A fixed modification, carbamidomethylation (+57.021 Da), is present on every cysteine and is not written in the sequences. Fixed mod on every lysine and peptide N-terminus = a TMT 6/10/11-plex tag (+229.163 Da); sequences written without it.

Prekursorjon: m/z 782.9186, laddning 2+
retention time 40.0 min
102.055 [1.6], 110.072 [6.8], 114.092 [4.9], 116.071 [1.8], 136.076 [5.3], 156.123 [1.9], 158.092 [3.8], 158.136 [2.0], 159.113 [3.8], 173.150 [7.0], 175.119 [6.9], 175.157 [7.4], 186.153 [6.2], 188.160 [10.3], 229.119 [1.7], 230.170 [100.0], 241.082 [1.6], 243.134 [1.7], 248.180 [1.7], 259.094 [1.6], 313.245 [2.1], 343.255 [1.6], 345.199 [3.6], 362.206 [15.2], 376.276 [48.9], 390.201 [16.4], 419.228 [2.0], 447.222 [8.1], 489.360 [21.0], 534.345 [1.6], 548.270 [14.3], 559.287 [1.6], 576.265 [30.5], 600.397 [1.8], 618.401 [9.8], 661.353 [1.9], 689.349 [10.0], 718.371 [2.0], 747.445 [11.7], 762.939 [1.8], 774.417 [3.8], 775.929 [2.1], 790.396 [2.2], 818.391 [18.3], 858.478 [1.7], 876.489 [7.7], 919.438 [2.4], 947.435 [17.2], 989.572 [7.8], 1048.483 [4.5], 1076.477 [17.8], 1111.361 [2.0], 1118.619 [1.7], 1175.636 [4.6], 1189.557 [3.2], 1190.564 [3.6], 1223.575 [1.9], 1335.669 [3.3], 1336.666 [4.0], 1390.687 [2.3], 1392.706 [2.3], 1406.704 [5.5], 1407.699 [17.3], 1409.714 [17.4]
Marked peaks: no ion series assigned
Putative peptide: unassigned

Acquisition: The sample originates from Mus musculus. Sample details: strain: C57BL/6 background; material: tibialis anterior muscle; health: mixed: healthy and Duchenne muscular dystrophy models; multiplexed genotypes: wild type, mdx, mdx52 (3 mice each); fraction: IEF fraction 27. Peptides were generated by digestion with trypsin. Fragmentation by HCD; spectra measured on Q Exactive.